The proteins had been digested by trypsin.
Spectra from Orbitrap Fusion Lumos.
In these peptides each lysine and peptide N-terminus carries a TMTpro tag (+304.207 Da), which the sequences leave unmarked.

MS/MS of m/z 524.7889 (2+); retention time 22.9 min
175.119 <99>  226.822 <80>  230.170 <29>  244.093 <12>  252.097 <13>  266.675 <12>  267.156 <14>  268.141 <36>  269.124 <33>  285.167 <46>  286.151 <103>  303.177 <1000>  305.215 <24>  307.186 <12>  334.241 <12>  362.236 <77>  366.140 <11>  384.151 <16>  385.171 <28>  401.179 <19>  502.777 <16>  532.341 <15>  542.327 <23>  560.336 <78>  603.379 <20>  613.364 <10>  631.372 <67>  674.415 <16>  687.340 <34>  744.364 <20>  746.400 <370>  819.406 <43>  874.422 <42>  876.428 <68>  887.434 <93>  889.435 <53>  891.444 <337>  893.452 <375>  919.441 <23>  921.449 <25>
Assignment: GPTADQR [98%]
Molecular formula: C37[13C]7H74N12[15N]2O15
Calculated mass: 1047.5634 Da
Mass error: -0.1 ppm
Share of listed intensity explained: 60%
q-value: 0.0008
Observed mass: 1047.563 Da
Ions assigned: y(1) 175.119, DQ internal 244.093, y(2)-H2O 285.167, y(2)-NH3 286.151, y(2) 303.177, cleaved tag 305.215, a(1) 334.241, b(1) 362.236, PTAD internal 385.171, y(3)-NH3 401.179, a(3) 532.341, b(3)-H2O 542.327, b(3) 560.336, a(4) 603.379, b(4)-H2O 613.364, b(4) 631.372, y(6) 687.340, b(5) 746.400